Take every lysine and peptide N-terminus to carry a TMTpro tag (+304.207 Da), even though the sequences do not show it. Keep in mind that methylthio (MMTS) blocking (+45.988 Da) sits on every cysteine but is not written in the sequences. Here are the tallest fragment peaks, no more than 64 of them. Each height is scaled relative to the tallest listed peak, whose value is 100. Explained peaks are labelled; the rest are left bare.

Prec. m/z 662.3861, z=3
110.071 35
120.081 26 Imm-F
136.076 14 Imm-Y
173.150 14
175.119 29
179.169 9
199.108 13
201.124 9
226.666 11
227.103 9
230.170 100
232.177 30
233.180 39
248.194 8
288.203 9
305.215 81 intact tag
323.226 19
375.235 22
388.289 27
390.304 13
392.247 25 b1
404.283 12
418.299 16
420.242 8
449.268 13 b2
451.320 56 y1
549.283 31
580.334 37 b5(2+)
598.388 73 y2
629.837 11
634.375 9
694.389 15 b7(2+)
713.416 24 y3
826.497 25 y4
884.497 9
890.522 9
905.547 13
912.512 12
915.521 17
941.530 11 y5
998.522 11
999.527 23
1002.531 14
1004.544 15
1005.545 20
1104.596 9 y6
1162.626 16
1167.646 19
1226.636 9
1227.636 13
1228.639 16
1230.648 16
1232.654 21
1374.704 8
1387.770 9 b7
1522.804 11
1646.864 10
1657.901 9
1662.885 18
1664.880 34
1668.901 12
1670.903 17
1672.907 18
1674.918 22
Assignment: SGKYDLDFK
Confidence: confident, 99%
Other contenders: none found
Modifications: only the fixed ones | Elemental formula: C73[13C]21H148N14[15N]6O25 | Calculated monoisotopic mass: 1984.1451 Da | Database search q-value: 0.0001 | Taxon: Homo sapiens | Neutral mass: 1984.136 Da | Order not fixed by the main ion series: none

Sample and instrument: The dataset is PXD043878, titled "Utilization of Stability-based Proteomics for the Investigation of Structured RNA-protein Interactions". organism=Homo sapiens. The proteins had been digested by trypsin. For these measurements the instrument was Orbitrap Exploris 480 and fragmentation was done by HCD.